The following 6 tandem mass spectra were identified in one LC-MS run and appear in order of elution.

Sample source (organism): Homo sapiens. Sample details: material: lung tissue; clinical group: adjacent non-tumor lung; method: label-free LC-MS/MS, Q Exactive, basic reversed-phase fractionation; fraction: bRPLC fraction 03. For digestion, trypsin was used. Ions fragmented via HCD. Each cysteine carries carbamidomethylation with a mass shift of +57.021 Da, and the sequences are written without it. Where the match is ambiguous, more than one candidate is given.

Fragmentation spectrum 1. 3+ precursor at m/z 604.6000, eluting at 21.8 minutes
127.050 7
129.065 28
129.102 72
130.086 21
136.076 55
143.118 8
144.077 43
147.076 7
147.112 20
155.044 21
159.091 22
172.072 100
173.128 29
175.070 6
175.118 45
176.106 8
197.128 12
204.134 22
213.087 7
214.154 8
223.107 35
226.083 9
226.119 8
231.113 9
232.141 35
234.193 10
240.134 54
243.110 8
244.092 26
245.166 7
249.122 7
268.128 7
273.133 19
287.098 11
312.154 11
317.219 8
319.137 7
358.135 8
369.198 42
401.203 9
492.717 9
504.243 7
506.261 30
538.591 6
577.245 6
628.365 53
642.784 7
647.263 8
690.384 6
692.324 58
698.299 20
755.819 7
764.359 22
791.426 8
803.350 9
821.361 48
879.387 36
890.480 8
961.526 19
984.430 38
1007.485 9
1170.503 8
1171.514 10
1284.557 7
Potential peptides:
#1 (carb)-QIDQNWYEGEHHGR	0.99
Calculated mass: 1810.7772 Da
Matched peaks:
  136.076 immonium Y
  144.077 a_1
  159.091 immonium W
  172.072 b_1
  175.118 y_1
  232.141 y_2
  243.110 int QN
  244.092 int DQ
  268.128 b_2-NH3
  358.135 int DQN
  369.198 y_3
  492.717 y_8++
  506.261 y_4
  577.245 y_9-NH3++
  642.784 y_10++
  692.324 y_6
  698.299 y_11-NH3++
  755.819 y_12-NH3++
  803.350 y_7-H2O
  821.361 y_7
  984.430 y_8
  1170.503 y_9
  1171.514 y_9 13C
  1284.557 y_10

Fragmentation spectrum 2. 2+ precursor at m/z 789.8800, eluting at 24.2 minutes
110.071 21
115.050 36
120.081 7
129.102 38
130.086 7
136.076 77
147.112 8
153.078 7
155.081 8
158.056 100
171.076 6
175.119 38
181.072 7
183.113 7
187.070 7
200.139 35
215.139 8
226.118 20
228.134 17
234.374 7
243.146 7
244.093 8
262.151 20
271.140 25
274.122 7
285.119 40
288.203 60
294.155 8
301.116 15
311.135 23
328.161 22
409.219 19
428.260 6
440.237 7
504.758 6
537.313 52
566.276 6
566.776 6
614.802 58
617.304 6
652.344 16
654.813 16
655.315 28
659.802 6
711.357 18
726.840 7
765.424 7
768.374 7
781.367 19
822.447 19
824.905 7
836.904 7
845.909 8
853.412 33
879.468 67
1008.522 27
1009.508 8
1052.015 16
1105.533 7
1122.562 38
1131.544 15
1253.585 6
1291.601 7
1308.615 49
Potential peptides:
#1 (carb)-NIGENEGGIDKFSR	0.99
Calculated mass: 1577.7434 Da
Matched peaks:
  115.050 int GG
  120.081 immonium F
  158.056 b_1
  175.119 y_1
  187.070 int GE
  228.134 int GGI
  243.146 a_2
  244.093 int EN
  262.151 y_2
  271.140 b_2
  301.116 int GEN
  311.135 b_3-NH3
  328.161 b_3
  409.219 y_3
  440.237 y_8++
  504.758 y_9++
  537.313 y_4
  652.344 y_5
  654.813 y_12++
  711.357 y_13++
  765.424 y_6
  781.367 precursor-NH3++
  822.447 y_7
  879.468 y_8
  1105.533 y_10-NH3
  1122.562 y_10
  1291.601 y_12-NH3
  1308.615 y_12

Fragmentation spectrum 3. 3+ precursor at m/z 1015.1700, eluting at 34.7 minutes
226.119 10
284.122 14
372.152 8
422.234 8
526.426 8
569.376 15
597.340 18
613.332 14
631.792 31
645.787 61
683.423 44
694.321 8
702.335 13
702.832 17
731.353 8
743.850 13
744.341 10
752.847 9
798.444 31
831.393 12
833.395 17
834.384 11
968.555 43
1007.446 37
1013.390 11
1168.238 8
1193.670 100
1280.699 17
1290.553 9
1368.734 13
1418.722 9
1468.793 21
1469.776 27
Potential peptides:
#1 (carb)-QPPGTQQSHSSPGEITSSPQGLDNPALLR isolated at M+1	0.90
Calculated mass: 3041.4803 Da
Matched peaks:
  226.119 int PQ
  569.376 y_5
  597.340 y_11++
  683.423 y_6
  798.444 y_7
  968.555 y_9
  1193.670 y_11
  1280.699 y_12
  1468.793 y_14

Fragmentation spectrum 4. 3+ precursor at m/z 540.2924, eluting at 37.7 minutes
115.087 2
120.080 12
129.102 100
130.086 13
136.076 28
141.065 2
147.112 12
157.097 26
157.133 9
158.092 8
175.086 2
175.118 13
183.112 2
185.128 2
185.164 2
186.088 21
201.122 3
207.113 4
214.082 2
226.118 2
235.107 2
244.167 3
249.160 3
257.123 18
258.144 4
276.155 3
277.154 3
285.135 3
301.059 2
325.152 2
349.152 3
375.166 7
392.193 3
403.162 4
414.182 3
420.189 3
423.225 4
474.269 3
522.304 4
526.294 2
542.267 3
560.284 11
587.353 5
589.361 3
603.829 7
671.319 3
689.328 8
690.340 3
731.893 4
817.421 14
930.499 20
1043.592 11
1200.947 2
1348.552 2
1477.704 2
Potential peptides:
#1 (carb)-IANAYIIKEHFEK	0.99
Calculated mass: 1617.8515 Da
Matched peaks:
  120.080 immonium F
  129.102 a_1
  130.086 y_1-NH3
  136.076 immonium Y
  147.112 y_1
  157.097 b_1
  158.092 int AN-CO
  186.088 int AN
  207.113 int AY-CO
  235.107 int AY
  249.160 int YI-CO
  257.123 int ANA
  258.144 y_2-H2O
  276.155 y_2
  277.154 int YI
  285.135 int HF
  325.152 b_3-NH3
  349.152 int NAY
  420.189 int ANAY
  423.225 y_3
  522.304 y_8++
  542.267 y_4-H2O
  560.284 y_4
  603.829 y_9++
  671.319 y_5-H2O
  689.328 y_5
  731.893 y_12++
  817.421 y_6
  930.499 y_7
  1043.592 y_8

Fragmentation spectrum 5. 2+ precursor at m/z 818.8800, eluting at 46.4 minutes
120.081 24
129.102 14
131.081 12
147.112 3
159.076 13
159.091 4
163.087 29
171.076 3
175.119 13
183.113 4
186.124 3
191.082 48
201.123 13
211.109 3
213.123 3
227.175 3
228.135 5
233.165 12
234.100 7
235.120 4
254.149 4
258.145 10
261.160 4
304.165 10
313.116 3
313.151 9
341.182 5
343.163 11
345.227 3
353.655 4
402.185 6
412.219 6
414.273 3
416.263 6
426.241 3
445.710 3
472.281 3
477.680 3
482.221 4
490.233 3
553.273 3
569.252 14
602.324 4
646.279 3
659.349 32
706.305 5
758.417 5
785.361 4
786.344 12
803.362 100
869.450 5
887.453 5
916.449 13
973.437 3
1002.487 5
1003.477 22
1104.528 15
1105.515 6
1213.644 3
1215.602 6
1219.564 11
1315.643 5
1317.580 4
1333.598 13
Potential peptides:
#1 (carb)-FLNDTSLPHSCFR	0.99
Calculated mass: 1635.7464 Da
Matched peaks:
  120.081 immonium F
  163.087 a_1
  175.119 y_1
  183.113 int SL-H2O
  191.082 b_1
  201.123 int SL
  228.135 int LN
  235.120 int PH
  304.165 b_2
  343.163 int LND
  402.185 y_6++
  482.221 y_3
  569.252 y_4
  706.305 y_5
  786.344 y_6-NH3
  803.362 y_6
  916.449 y_7
  1003.477 y_8
  1104.528 y_9
  1219.564 y_10
  1333.598 y_11

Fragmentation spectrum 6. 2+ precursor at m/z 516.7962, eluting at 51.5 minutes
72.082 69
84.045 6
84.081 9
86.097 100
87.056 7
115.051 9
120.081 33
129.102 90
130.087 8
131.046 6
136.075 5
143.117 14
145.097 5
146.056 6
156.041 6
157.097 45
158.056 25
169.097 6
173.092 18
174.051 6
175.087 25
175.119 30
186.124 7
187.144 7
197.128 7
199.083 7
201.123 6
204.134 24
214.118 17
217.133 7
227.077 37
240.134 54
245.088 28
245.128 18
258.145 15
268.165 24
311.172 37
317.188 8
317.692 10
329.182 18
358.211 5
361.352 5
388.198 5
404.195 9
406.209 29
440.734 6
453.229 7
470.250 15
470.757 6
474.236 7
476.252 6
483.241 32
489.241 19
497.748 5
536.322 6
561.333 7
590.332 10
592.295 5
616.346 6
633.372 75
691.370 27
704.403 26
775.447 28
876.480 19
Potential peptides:
#1 (carb)-LTAAPFITR	0.99
Calculated mass: 1031.5764 Da
Matched peaks:
  86.097 immonium L/I
  120.081 immonium F
  129.102 a_1
  145.097 int TA-CO
  157.097 b_1
  169.097 int AP
  173.092 int TA
  175.119 y_1
  217.133 int PF-CO
  240.134 b_2-H2O
  245.128 int PF
  258.145 b_2
  311.172 b_3-H2O
  317.188 y_5++
  329.182 b_3
  358.211 int PFI
  536.322 y_4
  616.346 y_5-NH3
  633.372 y_5
  704.403 y_6
  775.447 y_7